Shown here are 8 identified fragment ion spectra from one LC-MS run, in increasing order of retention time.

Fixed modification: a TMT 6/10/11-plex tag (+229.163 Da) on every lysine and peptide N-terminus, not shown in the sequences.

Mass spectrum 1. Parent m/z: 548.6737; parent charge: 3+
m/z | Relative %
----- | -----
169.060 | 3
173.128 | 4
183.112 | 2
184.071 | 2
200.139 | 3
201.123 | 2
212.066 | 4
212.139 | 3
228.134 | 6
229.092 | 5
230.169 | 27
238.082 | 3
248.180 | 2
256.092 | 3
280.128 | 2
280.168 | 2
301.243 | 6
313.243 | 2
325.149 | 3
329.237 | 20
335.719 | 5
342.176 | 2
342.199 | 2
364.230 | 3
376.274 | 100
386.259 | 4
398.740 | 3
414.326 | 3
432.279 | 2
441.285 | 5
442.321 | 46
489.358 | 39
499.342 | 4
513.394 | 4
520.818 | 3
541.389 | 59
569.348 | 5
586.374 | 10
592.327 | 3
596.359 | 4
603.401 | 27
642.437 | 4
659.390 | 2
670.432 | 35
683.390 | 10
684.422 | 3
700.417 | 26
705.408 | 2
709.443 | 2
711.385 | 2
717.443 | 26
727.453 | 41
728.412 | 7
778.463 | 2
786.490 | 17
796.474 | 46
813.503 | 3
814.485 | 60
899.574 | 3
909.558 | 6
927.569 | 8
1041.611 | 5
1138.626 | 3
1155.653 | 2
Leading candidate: VLVEGSLNNLK
Estimated confidence: confident
Competing matches: none
Annotated peaks: int SL-CO = 173.128; int SL-H2O = 183.112; int LN-CO = 200.139; int SL = 201.123; int LN = 228.134; int NN = 229.092; whole tag = 230.169; a1+ = 301.243; b1+ = 329.237; int LNN = 342.176; int LVE = 342.199; y1+ = 376.274; a2+ = 414.326; b2+ = 442.321; y2+ = 489.358; a3+ = 513.394; b3+ = 541.389; y3-NH3+ = 586.374; y3+ = 603.401; a4+ = 642.437; b4+ = 670.432; y4-NH3+ = 700.417; b5-H2O+ = 709.443; y4+ = 717.443; b5+ = 727.453; a6+ = 786.490; b6-H2O+ = 796.474; y5-NH3+ = 813.503; b6+ = 814.485; a7+ = 899.574; b7-H2O+ = 909.558; b7+ = 927.569; b8+ = 1041.611; b9-NH3+ = 1138.626; b9+ = 1155.653

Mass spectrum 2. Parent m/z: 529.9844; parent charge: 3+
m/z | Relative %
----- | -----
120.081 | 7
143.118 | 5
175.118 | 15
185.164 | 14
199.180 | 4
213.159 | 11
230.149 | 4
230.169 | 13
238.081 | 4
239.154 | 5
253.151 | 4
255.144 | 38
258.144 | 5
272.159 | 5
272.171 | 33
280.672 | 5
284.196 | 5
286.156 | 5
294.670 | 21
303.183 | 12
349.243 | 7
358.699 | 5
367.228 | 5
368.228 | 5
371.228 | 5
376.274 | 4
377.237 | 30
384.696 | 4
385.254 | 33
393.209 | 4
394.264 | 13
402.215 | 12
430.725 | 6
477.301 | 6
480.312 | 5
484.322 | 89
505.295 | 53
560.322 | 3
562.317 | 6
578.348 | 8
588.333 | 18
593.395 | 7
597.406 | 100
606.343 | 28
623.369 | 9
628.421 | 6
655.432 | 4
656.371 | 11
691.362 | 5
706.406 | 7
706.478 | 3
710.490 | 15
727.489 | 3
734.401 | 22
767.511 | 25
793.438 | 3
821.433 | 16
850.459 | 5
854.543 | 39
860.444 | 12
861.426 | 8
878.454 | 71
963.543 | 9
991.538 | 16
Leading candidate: FQTQSGIIVIPR
Estimated confidence: confident
Competing matches: none
Annotated peaks: immonium F = 120.081; y1+ = 175.118; int IV-CO = 185.164; int IV = 213.159; whole tag = 230.169; y2-NH3+ = 255.144; int SGI = 258.144; y2+ = 272.171; int GII = 284.196; a1+ = 349.243; y3-NH3+ = 368.228; int SGII = 371.228; b1+ = 377.237; y3+ = 385.254; a2+ = 477.301; y4+ = 484.322; b2+ = 505.295; a3+ = 578.348; b3-H2O+ = 588.333; y5+ = 597.406; b3+ = 606.343; a4+ = 706.406; y6+ = 710.490; b4+ = 734.401; y7+ = 767.511; a5+ = 793.438; b5+ = 821.433; a6+ = 850.459; y8+ = 854.543; b6-H2O+ = 860.444; b6-NH3+ = 861.426; b6+ = 878.454; a7+ = 963.543; b7+ = 991.538

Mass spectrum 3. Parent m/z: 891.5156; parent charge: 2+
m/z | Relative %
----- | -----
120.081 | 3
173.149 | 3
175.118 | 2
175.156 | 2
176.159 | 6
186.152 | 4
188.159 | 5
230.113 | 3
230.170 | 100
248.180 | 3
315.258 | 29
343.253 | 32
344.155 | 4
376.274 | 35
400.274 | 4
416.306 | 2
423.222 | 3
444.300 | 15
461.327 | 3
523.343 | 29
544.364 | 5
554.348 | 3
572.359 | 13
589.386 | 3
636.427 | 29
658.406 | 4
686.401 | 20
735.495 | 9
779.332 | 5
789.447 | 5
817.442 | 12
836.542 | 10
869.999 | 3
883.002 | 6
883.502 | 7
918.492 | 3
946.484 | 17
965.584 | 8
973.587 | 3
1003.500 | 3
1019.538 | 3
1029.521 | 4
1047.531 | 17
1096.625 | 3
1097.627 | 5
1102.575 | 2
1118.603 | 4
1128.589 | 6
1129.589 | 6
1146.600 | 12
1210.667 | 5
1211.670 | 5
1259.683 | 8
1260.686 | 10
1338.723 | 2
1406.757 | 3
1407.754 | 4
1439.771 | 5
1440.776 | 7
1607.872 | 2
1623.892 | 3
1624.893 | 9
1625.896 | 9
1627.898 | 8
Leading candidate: ITQNMETVLFK
Estimated confidence: confident
Competing matches: none
Annotated peaks: immonium F = 120.081; int TQ = 230.113; whole tag = 230.170; a1+ = 315.258; b1+ = 343.253; int TQN = 344.155; y1+ = 376.274; a2+ = 416.306; b2+ = 444.300; y2+ = 523.343; a3+ = 544.364; b3-H2O+ = 554.348; b3+ = 572.359; y3+ = 636.427; a4+ = 658.406; b4+ = 686.401; y4+ = 735.495; a5+ = 789.447; b5+ = 817.442; y5+ = 836.542; precursor-NH3++ = 883.002; precursor-NH3++ isotope = 883.502; a6+ = 918.492; b6+ = 946.484; y6+ = 965.584; a7+ = 1019.538; b7-H2O+ = 1029.521; b7+ = 1047.531; y7+ = 1096.625; a8+ = 1118.603; b8-H2O+ = 1128.589; b8-H2O+ isotope = 1129.589; b8+ = 1146.600; y8+ = 1210.667; y8+ isotope = 1211.670; b9+ = 1259.683; b9+ isotope = 1260.686; y9+ = 1338.723; b10+ = 1406.757; b10+ isotope = 1407.754; y10+ = 1439.771; y10+ isotope = 1440.776

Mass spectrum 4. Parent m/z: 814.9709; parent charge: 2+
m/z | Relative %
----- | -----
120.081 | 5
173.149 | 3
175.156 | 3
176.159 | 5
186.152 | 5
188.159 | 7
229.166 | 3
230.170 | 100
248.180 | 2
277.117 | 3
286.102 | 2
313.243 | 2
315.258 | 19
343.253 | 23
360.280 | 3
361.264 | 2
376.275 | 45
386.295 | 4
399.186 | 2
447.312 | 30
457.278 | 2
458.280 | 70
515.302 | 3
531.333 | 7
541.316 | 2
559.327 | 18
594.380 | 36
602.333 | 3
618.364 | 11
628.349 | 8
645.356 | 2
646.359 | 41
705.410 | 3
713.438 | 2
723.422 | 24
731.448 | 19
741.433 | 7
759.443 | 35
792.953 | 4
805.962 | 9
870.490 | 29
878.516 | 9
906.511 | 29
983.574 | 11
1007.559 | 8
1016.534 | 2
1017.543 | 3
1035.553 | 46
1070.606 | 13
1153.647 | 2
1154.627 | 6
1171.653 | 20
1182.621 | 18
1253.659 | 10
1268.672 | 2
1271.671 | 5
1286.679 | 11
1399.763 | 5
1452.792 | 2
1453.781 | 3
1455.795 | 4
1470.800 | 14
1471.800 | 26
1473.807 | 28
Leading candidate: LDTSLFEFAK
Estimated confidence: confident
Competing matches: none
Annotated peaks: immonium F = 120.081; whole tag = 230.170; int FE = 277.117; a1+ = 315.258; b1+ = 343.253; y1+ = 376.275; y2+ = 447.312; b2+ = 458.280; a3+ = 531.333; b3-H2O+ = 541.316; b3+ = 559.327; y3+ = 594.380; a4+ = 618.364; b4-H2O+ = 628.349; b4+ = 646.359; y4-H2O+ = 705.410; y4+ = 723.422; a5+ = 731.448; b5-H2O+ = 741.433; b5+ = 759.443; precursor-H2O++ = 805.962; y5+ = 870.490; a6+ = 878.516; b6+ = 906.511; y6+ = 983.574; a7+ = 1007.559; b7-H2O+ = 1017.543; b7+ = 1035.553; y7+ = 1070.606; y8-H2O+ = 1153.647; y8-NH3+ = 1154.627; y8+ = 1171.653; b8+ = 1182.621; b9+ = 1253.659; y9-H2O+ = 1268.672; y9+ = 1286.679

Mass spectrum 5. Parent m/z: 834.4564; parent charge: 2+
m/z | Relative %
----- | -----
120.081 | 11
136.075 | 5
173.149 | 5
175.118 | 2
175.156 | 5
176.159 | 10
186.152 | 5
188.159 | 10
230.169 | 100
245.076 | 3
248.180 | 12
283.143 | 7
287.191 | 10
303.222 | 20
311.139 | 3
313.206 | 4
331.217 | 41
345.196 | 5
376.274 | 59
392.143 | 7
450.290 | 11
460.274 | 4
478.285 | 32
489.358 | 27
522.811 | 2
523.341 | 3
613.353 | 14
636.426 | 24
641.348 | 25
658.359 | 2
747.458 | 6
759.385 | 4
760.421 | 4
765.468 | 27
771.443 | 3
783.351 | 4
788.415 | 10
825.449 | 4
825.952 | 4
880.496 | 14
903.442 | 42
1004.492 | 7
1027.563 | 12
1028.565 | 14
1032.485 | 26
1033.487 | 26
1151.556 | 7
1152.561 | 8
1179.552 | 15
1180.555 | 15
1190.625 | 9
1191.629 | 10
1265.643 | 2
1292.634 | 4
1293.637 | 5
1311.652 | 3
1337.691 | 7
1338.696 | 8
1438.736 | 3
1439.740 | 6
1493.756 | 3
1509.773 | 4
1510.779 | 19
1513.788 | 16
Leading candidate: TFYFDEFLK
Estimated confidence: confident
Competing matches: none
Annotated peaks: immonium F = 120.081; immonium Y = 136.075; whole tag = 230.169; int DE = 245.076; int FY-CO = 283.143; a1+ = 303.222; int FY = 311.139; b1+ = 331.217; y1+ = 376.274; int FDE = 392.143; a2+ = 450.290; b2-H2O+ = 460.274; b2+ = 478.285; y2+ = 489.358; a3+ = 613.353; y3+ = 636.426; b3+ = 641.348; y4-H2O+ = 747.458; a4+ = 760.421; y4+ = 765.468; b4+ = 788.415; precursor-H2O++ = 825.449; precursor-H2O++ isotope = 825.952; y5+ = 880.496; b5+ = 903.442; a6+ = 1004.492; y6+ = 1027.563; y6+ isotope = 1028.565; b6+ = 1032.485; b6+ isotope = 1033.487; a7+ = 1151.556; a7+ isotope = 1152.561; b7+ = 1179.552; b7+ isotope = 1180.555; y7+ = 1190.625; y7+ isotope = 1191.629; b8+ = 1292.634; b8+ isotope = 1293.637; y8+ = 1337.691; y8+ isotope = 1338.696

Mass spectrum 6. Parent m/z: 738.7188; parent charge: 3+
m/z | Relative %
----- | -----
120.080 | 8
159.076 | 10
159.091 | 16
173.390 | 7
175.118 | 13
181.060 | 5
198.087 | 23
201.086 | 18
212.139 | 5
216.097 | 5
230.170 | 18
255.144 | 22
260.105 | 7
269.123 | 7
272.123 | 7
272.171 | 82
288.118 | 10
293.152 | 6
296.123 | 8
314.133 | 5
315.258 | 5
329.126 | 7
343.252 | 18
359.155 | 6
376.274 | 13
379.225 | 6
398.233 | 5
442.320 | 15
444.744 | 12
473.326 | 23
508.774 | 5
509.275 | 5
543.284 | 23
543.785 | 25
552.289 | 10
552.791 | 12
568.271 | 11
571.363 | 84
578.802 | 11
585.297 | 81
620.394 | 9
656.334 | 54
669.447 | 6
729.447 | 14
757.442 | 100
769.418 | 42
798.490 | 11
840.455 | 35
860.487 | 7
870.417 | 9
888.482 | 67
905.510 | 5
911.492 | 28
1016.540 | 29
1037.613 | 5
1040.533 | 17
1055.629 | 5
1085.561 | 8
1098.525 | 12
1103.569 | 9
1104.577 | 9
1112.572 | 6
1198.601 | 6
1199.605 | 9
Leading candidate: LVEWMQSAEAALAPSEPR
Estimated confidence: confident
Competing matches: none
Annotated peaks: int SA = 159.076; immonium W = 159.091; y1+ = 175.118; int QS-H2O = 198.087; int AE = 201.086; int QS = 216.097; whole tag = 230.170; y2-NH3+ = 255.144; int MQ = 260.105; int AEA = 272.123; y2+ = 272.171; int SAE = 288.118; y5++ = 293.152; int PSE-H2O = 296.123; int PSE = 314.133; a1+ = 315.258; b1+ = 343.252; int SAEA = 359.155; b2+ = 442.320; y5-NH3+ = 568.271; b3+ = 571.363; y5+ = 585.297; y6+ = 656.334; a4+ = 729.447; b4+ = 757.442; y7+ = 769.418; y8+ = 840.455; a5+ = 860.487; b5+ = 888.482; y9+ = 911.492; b6+ = 1016.540; y10+ = 1040.533; b7-H2O+ = 1085.561; b7+ = 1103.569; b7+ isotope = 1104.577; y12+ = 1198.601; y12+ isotope = 1199.605

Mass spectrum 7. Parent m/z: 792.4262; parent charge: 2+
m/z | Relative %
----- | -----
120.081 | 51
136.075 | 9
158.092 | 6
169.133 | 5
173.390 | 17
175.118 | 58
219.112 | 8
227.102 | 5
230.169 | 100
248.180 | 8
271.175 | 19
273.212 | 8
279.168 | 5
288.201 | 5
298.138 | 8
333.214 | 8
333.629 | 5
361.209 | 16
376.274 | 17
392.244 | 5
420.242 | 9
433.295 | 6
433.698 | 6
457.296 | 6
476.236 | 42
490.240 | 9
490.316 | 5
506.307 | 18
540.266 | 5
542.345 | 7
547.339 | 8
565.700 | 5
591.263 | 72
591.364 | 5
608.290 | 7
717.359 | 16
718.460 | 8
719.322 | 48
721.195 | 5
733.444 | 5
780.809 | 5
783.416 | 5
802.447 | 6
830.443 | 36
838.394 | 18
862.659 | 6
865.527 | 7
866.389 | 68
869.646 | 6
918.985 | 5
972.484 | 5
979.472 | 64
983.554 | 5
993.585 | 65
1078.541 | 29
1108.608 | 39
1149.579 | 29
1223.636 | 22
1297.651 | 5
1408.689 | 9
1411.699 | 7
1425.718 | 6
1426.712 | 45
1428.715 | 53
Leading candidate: MDDQFLVAFLR
Estimated confidence: confident
Competing matches: none
Annotated peaks: immonium F = 120.081; y1-NH3+ = 158.092; y1+ = 175.118; int AF = 219.112; whole tag = 230.169; y2-NH3+ = 271.175; y2+ = 288.201; a1+ = 333.214; b1+ = 361.209; b2+ = 476.236; y4+ = 506.307; b3+ = 591.263; y6+ = 718.460; b4+ = 719.322; precursor-H2O++ = 783.416; a5+ = 838.394; y7+ = 865.527; b5+ = 866.389; b6+ = 979.472; y8+ = 993.585; b7+ = 1078.541; y9+ = 1108.608; b8+ = 1149.579; y10+ = 1223.636

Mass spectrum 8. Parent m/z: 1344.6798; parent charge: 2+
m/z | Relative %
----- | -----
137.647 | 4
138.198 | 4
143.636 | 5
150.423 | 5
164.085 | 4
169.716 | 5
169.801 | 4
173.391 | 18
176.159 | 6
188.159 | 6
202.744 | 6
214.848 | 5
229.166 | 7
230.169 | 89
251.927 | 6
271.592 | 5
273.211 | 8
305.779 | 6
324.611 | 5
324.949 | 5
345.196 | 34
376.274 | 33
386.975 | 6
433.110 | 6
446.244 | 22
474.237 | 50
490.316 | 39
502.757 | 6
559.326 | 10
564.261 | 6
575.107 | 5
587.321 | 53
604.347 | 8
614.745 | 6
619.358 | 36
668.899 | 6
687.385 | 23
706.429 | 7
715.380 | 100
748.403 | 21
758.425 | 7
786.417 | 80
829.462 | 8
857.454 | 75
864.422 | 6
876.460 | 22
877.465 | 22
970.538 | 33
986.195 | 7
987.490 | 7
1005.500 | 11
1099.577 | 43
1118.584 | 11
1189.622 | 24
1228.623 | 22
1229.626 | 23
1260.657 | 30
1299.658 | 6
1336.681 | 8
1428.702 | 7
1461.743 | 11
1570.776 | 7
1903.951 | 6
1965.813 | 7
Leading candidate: DELQAALEEAEAALEQEENK
Estimated confidence: confident
Competing matches: none
Annotated peaks: whole tag = 230.169; b1+ = 345.196; y1+ = 376.274; a2+ = 446.244; b2+ = 474.237; y2+ = 490.316; a3+ = 559.326; b3+ = 587.321; y3+ = 619.358; a4+ = 687.385; b4+ = 715.380; y4+ = 748.403; a5+ = 758.425; b5+ = 786.417; a6+ = 829.462; b6+ = 857.454; y5+ = 876.460; y5+ isotope = 877.465; b7+ = 970.538; y16++ = 987.490; y6+ = 1005.500; b8+ = 1099.577; y7+ = 1118.584; y8+ = 1189.622; b9+ = 1228.623; b9+ isotope = 1229.626; y9+ = 1260.657; b10+ = 1299.658; b11+ = 1428.702; b13+ = 1570.776

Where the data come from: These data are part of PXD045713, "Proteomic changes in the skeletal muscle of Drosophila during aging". The sample was sourced from Drosophila melanogaster. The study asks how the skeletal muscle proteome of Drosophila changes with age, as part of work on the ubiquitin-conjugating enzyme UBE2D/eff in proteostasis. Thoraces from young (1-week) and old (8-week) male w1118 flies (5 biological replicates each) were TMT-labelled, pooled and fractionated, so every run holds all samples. Experimental condition: run type: fraction series; strain: w1118; material: thorax (skeletal muscle), male; mixed conditions: age 1 week and 8 weeks; fraction: 4. Cleavage enzyme: trypsin. Fragment spectra were generated by HCD and measured on Orbitrap Fusion.